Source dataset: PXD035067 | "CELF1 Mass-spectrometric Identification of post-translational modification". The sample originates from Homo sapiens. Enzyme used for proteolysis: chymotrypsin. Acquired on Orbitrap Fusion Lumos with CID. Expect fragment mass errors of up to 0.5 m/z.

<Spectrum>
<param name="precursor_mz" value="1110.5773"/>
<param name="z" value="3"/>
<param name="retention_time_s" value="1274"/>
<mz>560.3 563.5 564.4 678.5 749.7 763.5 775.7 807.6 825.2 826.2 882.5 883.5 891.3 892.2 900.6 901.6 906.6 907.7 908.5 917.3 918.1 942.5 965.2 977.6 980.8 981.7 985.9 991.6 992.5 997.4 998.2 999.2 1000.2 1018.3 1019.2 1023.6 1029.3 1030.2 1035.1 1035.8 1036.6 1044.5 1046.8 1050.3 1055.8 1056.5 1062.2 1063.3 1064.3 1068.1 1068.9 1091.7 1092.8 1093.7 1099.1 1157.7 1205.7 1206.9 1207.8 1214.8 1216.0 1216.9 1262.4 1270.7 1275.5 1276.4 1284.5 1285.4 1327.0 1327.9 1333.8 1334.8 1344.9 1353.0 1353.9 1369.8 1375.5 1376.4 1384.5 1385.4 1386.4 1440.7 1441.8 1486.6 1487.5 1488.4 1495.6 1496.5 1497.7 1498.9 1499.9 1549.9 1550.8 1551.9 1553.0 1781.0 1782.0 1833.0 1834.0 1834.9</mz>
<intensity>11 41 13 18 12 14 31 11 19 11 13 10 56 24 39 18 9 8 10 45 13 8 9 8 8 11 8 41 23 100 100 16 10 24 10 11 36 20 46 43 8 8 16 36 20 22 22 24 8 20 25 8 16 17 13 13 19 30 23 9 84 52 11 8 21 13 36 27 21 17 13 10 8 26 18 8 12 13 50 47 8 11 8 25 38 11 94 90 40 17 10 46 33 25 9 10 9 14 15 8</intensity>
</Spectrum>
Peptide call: KVLPGMHHPIQMKPADSEKNNAVEDRKLF (near certain, 99%)
Modified residues: none; Cleavages seen: 17 of 28; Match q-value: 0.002; Protein: CUGBP Elav-like family member 1 (CELF1, Q92879); Protein's organism: Homo sapiens; Termini: one end was not made by the enzyme; Stretches of unproven order: K1-V2, P4-M6, P9-Q11, P14-D16, S17-E18, R26-F29
What each peak is: 563.5 y4, 564.4 y4 M+1, 678.5 y5, 749.7 b13 2+, 763.5 b7, 775.7 y13 2+, 807.6 y6, 891.3 b16 2+, 900.6 b8, 901.6 b8 M+1, 906.6 y7, 917.3 y16 2+, 977.6 y8, 1035.1 y27 3+, 1046.8 y18 2+, 1063.3 b19 2+, 1091.7 y9, 1205.7 y10, 1216.0 y21 2+, 1262.4 b23 2+, 1284.5 y22 2+, 1327.0 b24 2+, 1333.8 y11, 1334.8 y11 M+1, 1353.0 y23 2+, 1369.8 b12, 1384.5 b25 2+, 1495.6 y26 2+, 1549.9 y13, 1550.8 y13 M+1, 1781.0 b16, 1782.0 b16 M+1, 1833.0 y16, 1834.0 y16 M+1